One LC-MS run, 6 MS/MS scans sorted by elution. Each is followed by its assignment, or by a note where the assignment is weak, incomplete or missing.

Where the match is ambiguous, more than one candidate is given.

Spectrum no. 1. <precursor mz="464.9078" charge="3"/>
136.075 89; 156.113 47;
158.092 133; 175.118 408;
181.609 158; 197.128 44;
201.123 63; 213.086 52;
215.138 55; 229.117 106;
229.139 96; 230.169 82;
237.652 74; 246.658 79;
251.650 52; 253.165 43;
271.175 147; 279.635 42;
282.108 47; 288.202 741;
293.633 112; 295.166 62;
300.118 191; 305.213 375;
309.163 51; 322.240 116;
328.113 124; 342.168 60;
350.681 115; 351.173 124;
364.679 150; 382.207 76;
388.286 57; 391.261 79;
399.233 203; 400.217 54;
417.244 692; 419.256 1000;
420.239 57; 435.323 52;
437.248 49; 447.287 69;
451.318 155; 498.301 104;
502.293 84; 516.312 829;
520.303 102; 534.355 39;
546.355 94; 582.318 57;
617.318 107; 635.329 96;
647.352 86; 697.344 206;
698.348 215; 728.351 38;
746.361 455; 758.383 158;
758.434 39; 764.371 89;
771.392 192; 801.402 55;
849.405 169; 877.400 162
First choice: [TMTpro]-NTDE[Dehydrated]MVELR (confidence 0.60) / [TMTpro]-NTD[Dehydrated]EMVELR (confidence 0.15) / [TMTpro]-NT[Dehydrated]DEMVELR (confidence 0.10)
The peaks do not settle the modification site.
Fragment matches under the best match:
136.075 89 (n/a); 156.113 47 (n/a);
158.092 133 (y1-17); 175.118 408 (y1);
181.609 158 (n/a); 197.128 44 (n/a);
201.123 63 (internal VE-28); 213.086 52 (n/a);
215.138 55 (n/a); 229.117 106 (internal VE);
229.139 96 (n/a); 230.169 82 (n/a);
237.652 74 (n/a); 246.658 79 (n/a);
251.650 52 (n/a); 253.165 43 (n/a);
271.175 147 (y2-17); 279.635 42 (n/a);
282.108 47 (n/a); 288.202 741 (y2);
293.633 112 (n/a); 295.166 62 (n/a);
300.118 191 (n/a); 305.213 375 (whole tag);
309.163 51 (n/a); 322.240 116 (n/a);
328.113 124 (internal TDE[Dehydrated]); 342.168 60 (n/a);
350.681 115 (n/a); 351.173 124 (n/a);
364.679 150 (n/a); 382.207 76 (n/a);
388.286 57 (n/a); 391.261 79 (a1);
399.233 203 (y3-18); 400.217 54 (y3-17);
417.244 692 (y3); 419.256 1000 (b1);
420.239 57 (n/a); 435.323 52 (n/a);
437.248 49 (n/a); 447.287 69 (n/a);
451.318 155 (n/a); 498.301 104 (y4-18);
502.293 84 (b2-18); 516.312 829 (y4);
520.303 102 (b2); 534.355 39 (n/a);
546.355 94 (n/a); 582.318 57 (n/a);
617.318 107 (b3-18); 635.329 96 (b3);
647.352 86 (y5); 697.344 206 (n/a);
698.348 215 (n/a); 728.351 38 (b4-18);
746.361 455 (b4); 758.383 158 (y6);
758.434 39 (n/a); 764.371 89 (n/a);
771.392 192 (n/a); 801.402 55 (n/a);
849.405 169 (a5); 877.400 162 (b5)

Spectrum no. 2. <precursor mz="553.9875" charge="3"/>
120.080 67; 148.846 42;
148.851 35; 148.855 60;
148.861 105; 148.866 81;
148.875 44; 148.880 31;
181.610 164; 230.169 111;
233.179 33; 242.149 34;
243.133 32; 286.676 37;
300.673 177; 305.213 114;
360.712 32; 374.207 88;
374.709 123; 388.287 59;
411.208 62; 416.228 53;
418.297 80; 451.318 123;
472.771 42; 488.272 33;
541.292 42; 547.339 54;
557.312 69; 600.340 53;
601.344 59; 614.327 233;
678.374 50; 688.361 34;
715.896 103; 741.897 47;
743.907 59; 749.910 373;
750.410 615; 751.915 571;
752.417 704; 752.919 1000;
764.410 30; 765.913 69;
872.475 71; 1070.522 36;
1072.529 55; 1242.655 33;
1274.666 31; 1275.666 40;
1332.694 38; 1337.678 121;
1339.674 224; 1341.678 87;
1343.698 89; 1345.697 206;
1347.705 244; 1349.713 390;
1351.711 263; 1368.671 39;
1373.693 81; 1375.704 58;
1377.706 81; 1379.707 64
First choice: no reliable match

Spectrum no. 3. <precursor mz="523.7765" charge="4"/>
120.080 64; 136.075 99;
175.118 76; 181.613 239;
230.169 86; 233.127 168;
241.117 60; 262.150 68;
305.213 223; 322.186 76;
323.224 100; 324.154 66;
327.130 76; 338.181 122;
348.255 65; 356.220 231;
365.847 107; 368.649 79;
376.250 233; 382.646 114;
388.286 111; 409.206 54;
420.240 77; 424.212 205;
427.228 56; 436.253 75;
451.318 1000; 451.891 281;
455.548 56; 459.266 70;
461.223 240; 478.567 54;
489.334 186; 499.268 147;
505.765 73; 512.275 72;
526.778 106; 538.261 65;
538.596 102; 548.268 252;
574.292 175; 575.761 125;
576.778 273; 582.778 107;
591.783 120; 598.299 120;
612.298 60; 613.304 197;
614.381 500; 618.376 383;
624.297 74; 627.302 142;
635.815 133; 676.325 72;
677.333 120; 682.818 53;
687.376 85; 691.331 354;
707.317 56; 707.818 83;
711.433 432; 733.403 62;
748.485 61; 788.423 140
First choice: [TMTpro]-AIEINPDSAQPYK[TMTpro], carrying a calcium ion in place of two protons (+37.947 Da) at an undetermined site (confidence 0.90)
Fragment matches:
120.080 64 (n/a); 136.075 99 (imm(Y));
175.118 76 (n/a); 181.613 239 (n/a);
230.169 86 (n/a); 233.127 168 (n/a);
241.117 60 (n/a); 262.150 68 (n/a);
305.213 223 (whole tag); 322.186 76 (n/a);
323.224 100 (n/a); 324.154 66 (n/a);
327.130 76 (n/a); 338.181 122 (n/a);
348.255 65 (a1); 356.220 231 (y3(2+));
365.847 107 (n/a); 368.649 79 (n/a);
376.250 233 (b1); 382.646 114 (n/a);
388.286 111 (n/a); 409.206 54 (n/a);
420.240 77 (n/a); 424.212 205 (n/a);
427.228 56 (n/a); 436.253 75 (n/a);
451.318 1000 (y1); 451.891 281 (n/a);
455.548 56 (n/a); 459.266 70 (n/a);
461.223 240 (n/a); 478.567 54 (n/a);
489.334 186 (b2); 499.268 147 (n/a);
505.765 73 (n/a); 512.275 72 (n/a);
526.778 106 (n/a); 538.261 65 (n/a);
538.596 102 (n/a); 548.268 252 (n/a);
574.292 175 (n/a); 575.761 125 (n/a);
576.778 273 (n/a); 582.778 107 (n/a);
591.783 120 (n/a); 598.299 120 (n/a);
612.298 60 (n/a); 613.304 197 (n/a);
614.381 500 (y2); 618.376 383 (b3);
624.297 74 (y8(2+)); 627.302 142 (n/a);
635.815 133 (n/a); 676.325 72 (n/a);
677.333 120 (n/a); 682.818 53 (n/a);
687.376 85 (n/a); 691.331 354 (n/a);
707.317 56 (n/a); 707.818 83 (n/a);
711.433 432 (y3); 733.403 62 (n/a);
748.485 61 (n/a); 788.423 140 (n/a)

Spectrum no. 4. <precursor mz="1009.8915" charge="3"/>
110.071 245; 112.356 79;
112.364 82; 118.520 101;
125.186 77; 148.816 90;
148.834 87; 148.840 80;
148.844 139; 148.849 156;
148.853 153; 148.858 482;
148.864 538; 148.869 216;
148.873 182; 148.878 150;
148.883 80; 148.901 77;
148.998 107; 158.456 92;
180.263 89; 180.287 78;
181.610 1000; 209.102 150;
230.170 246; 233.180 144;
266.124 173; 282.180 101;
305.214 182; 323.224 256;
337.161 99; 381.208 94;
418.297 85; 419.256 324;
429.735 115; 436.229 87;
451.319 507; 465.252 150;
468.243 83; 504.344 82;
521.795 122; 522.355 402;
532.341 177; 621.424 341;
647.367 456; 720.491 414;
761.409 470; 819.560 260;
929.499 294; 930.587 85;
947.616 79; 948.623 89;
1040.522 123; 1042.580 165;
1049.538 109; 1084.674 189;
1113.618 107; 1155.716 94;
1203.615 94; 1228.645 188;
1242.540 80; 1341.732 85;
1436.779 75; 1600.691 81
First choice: [TMTpro]-NIDNPALADIYTEHAHQVVVAK[TMTpro] via the M+1 peak (confidence 0.99)
PTMs: a TMTpro tag on the N-terminus and a TMTpro tag on K22
Theoretical neutral mass: 3025.6482 Da
Order taken from the database: P5-A6, Y11-H14
Fragment matches:
110.071 245 (imm(H)); 112.356 79 (n/a);
112.364 82 (n/a); 118.520 101 (n/a);
125.186 77 (n/a); 148.816 90 (n/a);
148.834 87 (n/a); 148.840 80 (n/a);
148.844 139 (n/a); 148.849 156 (n/a);
148.853 153 (n/a); 148.858 482 (n/a);
148.864 538 (n/a); 148.869 216 (n/a);
148.873 182 (n/a); 148.878 150 (n/a);
148.883 80 (n/a); 148.901 77 (n/a);
148.998 107 (n/a); 158.456 92 (n/a);
180.263 89 (n/a); 180.287 78 (n/a);
181.610 1000 (n/a); 209.102 150 (internal HA);
230.170 246 (n/a); 233.180 144 (n/a);
266.124 173 (internal HQ); 282.180 101 (internal PAL);
305.214 182 (whole tag); 323.224 256 (n/a);
337.161 99 (internal AHQ); 381.208 94 (n/a);
418.297 85 (n/a); 419.256 324 (b1);
429.735 115 (n/a); 436.229 87 (internal AHQV);
451.319 507 (y1); 465.252 150 (n/a);
468.243 83 (internal PALAD); 504.344 82 (a2);
521.795 122 (n/a); 522.355 402 (y2);
532.341 177 (b2); 621.424 341 (y3);
647.367 456 (b3); 720.491 414 (y4);
761.409 470 (b4); 819.560 260 (y5);
929.499 294 (b6); 930.587 85 (y6-17);
947.616 79 (y6); 948.623 89 (y6 isotope);
1040.522 123 (b16(2+)); 1042.580 165 (b7);
1049.538 109 (n/a); 1084.674 189 (y7);
1113.618 107 (b8); 1155.716 94 (y8);
1203.615 94 (b19(2+)); 1228.645 188 (b9);
1242.540 80 (n/a); 1341.732 85 (b10);
1436.779 75 (n/a); 1600.691 81 (n/a)

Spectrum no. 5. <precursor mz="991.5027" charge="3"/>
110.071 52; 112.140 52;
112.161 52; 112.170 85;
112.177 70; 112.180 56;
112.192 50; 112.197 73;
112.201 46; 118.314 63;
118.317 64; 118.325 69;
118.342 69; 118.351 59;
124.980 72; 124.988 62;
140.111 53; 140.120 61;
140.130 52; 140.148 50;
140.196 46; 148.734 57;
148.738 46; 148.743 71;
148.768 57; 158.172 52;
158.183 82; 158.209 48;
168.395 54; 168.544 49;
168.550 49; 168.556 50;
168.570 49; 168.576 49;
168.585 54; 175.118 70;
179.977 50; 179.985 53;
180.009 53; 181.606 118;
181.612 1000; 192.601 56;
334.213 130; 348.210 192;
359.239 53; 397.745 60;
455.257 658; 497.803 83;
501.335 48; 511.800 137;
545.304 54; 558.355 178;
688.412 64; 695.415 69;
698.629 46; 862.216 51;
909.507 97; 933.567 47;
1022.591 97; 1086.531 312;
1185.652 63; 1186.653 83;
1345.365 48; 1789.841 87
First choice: [TMTpro]-PVGHVDIYPNGGTFQPGC[Carbamidomethyl]NIGEAIR (confidence 0.90)
PTMs: a TMTpro tag on the N-terminus and carbamidomethylation on C18
Theoretical neutral mass: 2971.4935 Da
Precursor mass error: -2.4 ppm
Order taken from the database: P1-V2, P9-Q15, P16-I20, G21-E22, A23-I24
Fragment matches:
110.071 52 (imm(H)); 112.140 52 (n/a);
112.161 52 (n/a); 112.170 85 (n/a);
112.177 70 (n/a); 112.180 56 (n/a);
112.192 50 (n/a); 112.197 73 (n/a);
112.201 46 (n/a); 118.314 63 (n/a);
118.317 64 (n/a); 118.325 69 (n/a);
118.342 69 (n/a); 118.351 59 (n/a);
124.980 72 (n/a); 124.988 62 (n/a);
140.111 53 (n/a); 140.120 61 (n/a);
140.130 52 (n/a); 140.148 50 (n/a);
140.196 46 (n/a); 148.734 57 (n/a);
148.738 46 (n/a); 148.743 71 (n/a);
148.768 57 (n/a); 158.172 52 (n/a);
158.183 82 (n/a); 158.209 48 (n/a);
168.395 54 (n/a); 168.544 49 (n/a);
168.550 49 (n/a); 168.556 50 (n/a);
168.570 49 (n/a); 168.576 49 (n/a);
168.585 54 (n/a); 175.118 70 (y1);
179.977 50 (n/a); 179.985 53 (n/a);
180.009 53 (n/a); 181.606 118 (n/a);
181.612 1000 (n/a); 192.601 56 (n/a);
334.213 130 (n/a); 348.210 192 (b4(2+));
359.239 53 (y3); 397.745 60 (b5(2+));
455.257 658 (b6(2+)); 497.803 83 (n/a);
501.335 48 (b2); 511.800 137 (b7(2+));
545.304 54 (y5); 558.355 178 (b3);
688.412 64 (n/a); 695.415 69 (b4);
698.629 46 (n/a); 862.216 51 (n/a);
909.507 97 (b6); 933.567 47 (n/a);
1022.591 97 (b7); 1086.531 312 (y10);
1185.652 63 (b8); 1186.653 83 (b8 isotope);
1345.365 48 (n/a); 1789.841 87 (n/a)

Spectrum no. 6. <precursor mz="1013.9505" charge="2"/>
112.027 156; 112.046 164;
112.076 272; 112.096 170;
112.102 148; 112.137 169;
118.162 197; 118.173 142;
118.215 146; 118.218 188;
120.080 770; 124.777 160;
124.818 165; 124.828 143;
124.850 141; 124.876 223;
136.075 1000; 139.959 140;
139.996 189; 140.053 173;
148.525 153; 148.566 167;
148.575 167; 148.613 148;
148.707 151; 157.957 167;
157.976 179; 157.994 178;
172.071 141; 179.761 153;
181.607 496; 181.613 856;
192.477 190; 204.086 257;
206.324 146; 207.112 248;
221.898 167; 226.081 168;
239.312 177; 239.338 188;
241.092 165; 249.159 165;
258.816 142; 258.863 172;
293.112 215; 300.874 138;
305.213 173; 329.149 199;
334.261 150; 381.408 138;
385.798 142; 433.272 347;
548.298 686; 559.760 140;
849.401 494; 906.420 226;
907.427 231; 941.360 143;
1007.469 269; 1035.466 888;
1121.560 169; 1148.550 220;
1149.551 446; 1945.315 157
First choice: [TMTpro]-QDWDGELYENGSFY (confidence 0.99)
PTMs: a TMTpro tag on the N-terminus
Theoretical neutral mass: 2025.8917 Da
Precursor mass error: -2.6 ppm
Order taken from the database: W3-D4, Y8-S12, F13-Y14
Fragment matches:
112.027 156 (n/a); 112.046 164 (n/a);
112.076 272 (n/a); 112.096 170 (n/a);
112.102 148 (n/a); 112.137 169 (n/a);
118.162 197 (n/a); 118.173 142 (n/a);
118.215 146 (n/a); 118.218 188 (n/a);
120.080 770 (imm(F)); 124.777 160 (n/a);
124.818 165 (n/a); 124.828 143 (n/a);
124.850 141 (n/a); 124.876 223 (n/a);
136.075 1000 (imm(Y)); 139.959 140 (n/a);
139.996 189 (n/a); 140.053 173 (n/a);
148.525 153 (n/a); 148.566 167 (n/a);
148.575 167 (n/a); 148.613 148 (n/a);
148.707 151 (n/a); 157.957 167 (n/a);
157.976 179 (n/a); 157.994 178 (n/a);
172.071 141 (n/a); 179.761 153 (n/a);
181.607 496 (n/a); 181.613 856 (n/a);
192.477 190 (n/a); 204.086 257 (n/a);
206.324 146 (n/a); 207.112 248 (n/a);
221.898 167 (n/a); 226.081 168 (n/a);
239.312 177 (n/a); 239.338 188 (n/a);
241.092 165 (n/a); 249.159 165 (n/a);
258.816 142 (n/a); 258.863 172 (n/a);
293.112 215 (n/a); 300.874 138 (n/a);
305.213 173 (whole tag); 329.149 199 (y2);
334.261 150 (n/a); 381.408 138 (n/a);
385.798 142 (n/a); 433.272 347 (b1);
548.298 686 (b2); 559.760 140 (n/a);
849.401 494 (b4); 906.420 226 (b5);
907.427 231 (b5 isotope); 941.360 143 (n/a);
1007.469 269 (a6); 1035.466 888 (b6);
1121.560 169 (n/a); 1148.550 220 (b7);
1149.551 446 (n/a); 1945.315 157 (n/a)

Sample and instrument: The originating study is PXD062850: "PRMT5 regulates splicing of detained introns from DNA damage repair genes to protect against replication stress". Source species: Homo sapiens. The study asks why Merkel cell carcinoma cells are sensitive to PRMT5 inhibition. Cells were treated with a PRMT5 inhibitor for 4, 8 or 12 days and profiled by multiplexed TMT proteomics, alongside CRISPR screening and transcriptome analysis of detained intron splicing. Proteolysis: trypsin. Spectra were acquired by HCD fragmentation; the instrument was Orbitrap Eclipse.